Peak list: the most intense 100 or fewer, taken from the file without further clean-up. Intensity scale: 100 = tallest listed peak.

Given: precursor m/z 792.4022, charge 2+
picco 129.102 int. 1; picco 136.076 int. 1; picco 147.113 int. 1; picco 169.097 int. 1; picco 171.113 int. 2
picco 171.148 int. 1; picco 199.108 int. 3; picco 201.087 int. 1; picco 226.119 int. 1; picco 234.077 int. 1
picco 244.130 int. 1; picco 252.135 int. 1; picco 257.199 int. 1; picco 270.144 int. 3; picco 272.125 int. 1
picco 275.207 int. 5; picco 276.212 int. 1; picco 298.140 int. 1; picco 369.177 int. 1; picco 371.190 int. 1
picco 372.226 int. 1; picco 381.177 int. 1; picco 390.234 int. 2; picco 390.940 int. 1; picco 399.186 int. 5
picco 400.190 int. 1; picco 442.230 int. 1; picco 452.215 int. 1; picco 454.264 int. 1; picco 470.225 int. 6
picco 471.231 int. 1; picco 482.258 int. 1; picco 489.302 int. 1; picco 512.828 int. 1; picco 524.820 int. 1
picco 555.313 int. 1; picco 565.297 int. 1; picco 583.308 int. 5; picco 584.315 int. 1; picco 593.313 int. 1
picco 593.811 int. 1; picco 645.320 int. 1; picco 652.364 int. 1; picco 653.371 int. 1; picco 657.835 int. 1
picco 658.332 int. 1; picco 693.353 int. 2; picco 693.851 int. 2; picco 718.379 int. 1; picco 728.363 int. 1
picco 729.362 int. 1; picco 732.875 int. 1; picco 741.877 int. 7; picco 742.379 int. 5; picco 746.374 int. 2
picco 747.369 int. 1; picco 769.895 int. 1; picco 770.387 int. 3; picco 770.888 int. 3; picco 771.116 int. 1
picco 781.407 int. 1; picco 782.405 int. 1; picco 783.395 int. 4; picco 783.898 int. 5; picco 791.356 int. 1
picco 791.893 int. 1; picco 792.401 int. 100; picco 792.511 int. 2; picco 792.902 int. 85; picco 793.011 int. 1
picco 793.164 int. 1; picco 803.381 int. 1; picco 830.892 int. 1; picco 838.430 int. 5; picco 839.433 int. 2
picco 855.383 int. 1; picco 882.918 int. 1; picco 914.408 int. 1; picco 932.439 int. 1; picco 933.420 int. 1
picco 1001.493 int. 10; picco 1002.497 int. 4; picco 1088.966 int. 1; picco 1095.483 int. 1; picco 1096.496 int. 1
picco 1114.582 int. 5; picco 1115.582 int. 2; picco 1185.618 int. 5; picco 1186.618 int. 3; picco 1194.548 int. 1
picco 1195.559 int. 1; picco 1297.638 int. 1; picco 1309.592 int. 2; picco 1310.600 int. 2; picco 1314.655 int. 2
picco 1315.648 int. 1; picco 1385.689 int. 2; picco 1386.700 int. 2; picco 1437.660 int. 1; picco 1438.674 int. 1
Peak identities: 129.102 y_1-H2O, 136.076 imm. Y, 147.113 y_1, 169.097 int PA, 171.113 a_2, 199.108 b_2, 201.087 int AE, 244.130 int DK, 252.135 b_3-H2O, 257.199 y_2-H2O, 270.144 b_3, 272.125 int AEA, 275.207 y_2, 276.212 y_2 M+1, 298.140 int PAE, 369.177 int PAEA, 371.190 a_4, 372.226 y_3-H2O, 381.177 b_4-H2O, 390.234 y_3, 399.186 b_4, 400.190 b_4 M+1, 442.230 a_5, 452.215 b_5-H2O, 470.225 b_5, 471.231 b_5 M+1, 482.258 int PAEAI, 489.302 y_4, 555.313 a_6, 565.297 b_6-H2O, 583.308 b_6, 584.315 b_6 M+1, 593.313 y_10++, 593.811 y_10++ M+1, 645.320 int PAEAIY, 652.364 y_5, 653.371 y_5 M+1, 657.835 y_11++, 658.332 y_11++ M+1, 693.353 y_12++, 693.851 y_12++ M+1, 718.379 a_7, 728.363 b_7-H2O, 729.362 b_7-H2O M+1, 732.875 y_13-H2O++, 741.877 y_13++, 742.379 y_13++ M+1, 746.374 b_7, 781.407 y_6, 782.405 y_6 M+1, 783.395 p-H2O++, 783.898 p-H2O++ M+1, 792.401 p++, 792.902 p++ M+1, 838.430 y_7, 839.433 y_7 M+1, 932.439 b_9, 1001.493 y_8, 1002.497 y_8 M+1, 1114.582 y_9, 1115.582 y_9 M+1, 1185.618 y_10, 1186.618 y_10 M+1, 1297.638 y_11-NH3, 1309.592 b_12, 1310.600 b_12 M+1, 1314.655 y_11, 1315.648 y_11 M+1, 1385.689 y_12, 1386.700 y_12 M+1
Top candidate: TPAEAIYGEYVDKK, 99%
Formula: C72H110N16O24
Calculated mass: 1582.7879 Da
Matched intensity: 94%
Backbone bonds with an ion: 13 of 13
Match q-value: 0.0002
Protein match: Small ribosomal subunit protein uS17A (rps1101, P0CT73)
Residues: 41-54
Precursor neutral mass: 1582.790 Da
Order taken from the database: none

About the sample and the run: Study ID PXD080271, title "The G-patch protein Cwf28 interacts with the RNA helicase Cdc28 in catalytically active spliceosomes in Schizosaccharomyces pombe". Sample organism: Schizosaccharomyces pombe. The study asks which proteins associate with the essential fission yeast G-patch protein Cwf28, to place it within the spliceosome. Native Cwf28-containing complexes were isolated by tandem affinity purification from a TAP-tagged strain and identified by LC-MS/MS. Two biological replicates were each measured in technical duplicate, with no control pulldown. Proteins were proteolysed with trypsin. Fragmentation was carried out by HCD, with LTQ Orbitrap Elite as the instrument.